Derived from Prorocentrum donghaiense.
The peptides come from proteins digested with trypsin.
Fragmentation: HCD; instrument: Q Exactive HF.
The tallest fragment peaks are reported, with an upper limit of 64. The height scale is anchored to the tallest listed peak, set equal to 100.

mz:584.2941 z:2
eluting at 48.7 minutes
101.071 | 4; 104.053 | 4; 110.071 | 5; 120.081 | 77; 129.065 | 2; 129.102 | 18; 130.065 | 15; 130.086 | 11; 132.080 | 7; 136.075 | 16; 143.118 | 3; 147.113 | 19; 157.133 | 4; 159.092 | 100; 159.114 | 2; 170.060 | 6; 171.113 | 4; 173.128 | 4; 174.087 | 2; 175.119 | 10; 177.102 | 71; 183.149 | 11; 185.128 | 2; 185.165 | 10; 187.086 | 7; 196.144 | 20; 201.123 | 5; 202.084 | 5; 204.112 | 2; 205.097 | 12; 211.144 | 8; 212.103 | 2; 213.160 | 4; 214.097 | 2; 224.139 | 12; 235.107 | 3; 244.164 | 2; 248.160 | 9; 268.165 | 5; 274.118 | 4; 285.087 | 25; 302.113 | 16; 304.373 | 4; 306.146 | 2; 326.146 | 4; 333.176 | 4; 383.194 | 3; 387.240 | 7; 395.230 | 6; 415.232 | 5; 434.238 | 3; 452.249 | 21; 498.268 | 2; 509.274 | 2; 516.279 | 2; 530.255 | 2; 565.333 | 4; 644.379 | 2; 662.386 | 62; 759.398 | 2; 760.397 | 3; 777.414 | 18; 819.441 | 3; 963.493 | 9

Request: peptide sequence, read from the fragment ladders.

The precursor's neutral mass is 1166.574 Da, given m/z 584.2941 and charge 2+.

Beginning at water plus a proton (19.018), read the y ions from the C-terminus:
y1 147.113: +128.095 = K
y2 248.160: +101.047 = T
y3 395.230: +147.070 = F
y4 452.249: +57.019 = G
y5 565.333: +113.084 = L/I
y6 662.386: +97.053 = P
y7 777.414: +115.028 = D
y8 963.493: +186.079 = W
From the end of the y ladder to the whole peptide (MH+): 204.09 = maybe F + G; order not shown

These singly charged ions give only part of the sequence: <gap 204.09>WDPLGFTK. Read L as L or I.

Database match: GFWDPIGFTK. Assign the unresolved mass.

- GF: calculated 204.090, observed 204.09
Whole peptide: calculated 1166.576 Da, measured 1166.574.

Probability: 99%
Explained peaks: 120.08 is imm F; 129.10 is y1-H2O; 130.09 is y1-NH3; 143.12 is internal IG-CO; 147.11 is y1; 159.09 is imm W; 171.11 is internal IG; 177.10 is a2; 183.15 is internal PI-CO; 187.09 is b2-H2O; 205.10 is b2; 211.14 is internal PI; 248.16 is y2; 268.17 is internal PIG; 274.12 is internal WD-CO; 302.11 is internal WD; 306.15 is internal GFT; 383.19 is internal DPIG; 395.23 is y3; 415.23 is internal PIGF; 434.24 is y4-H2O; 452.25 is y4; 516.28 is internal PIGFT; 565.33 is y5; 644.38 is y6-H2O; 662.39 is y6; 759.40 is y7-H2O; 777.41 is y7; 963.49 is y8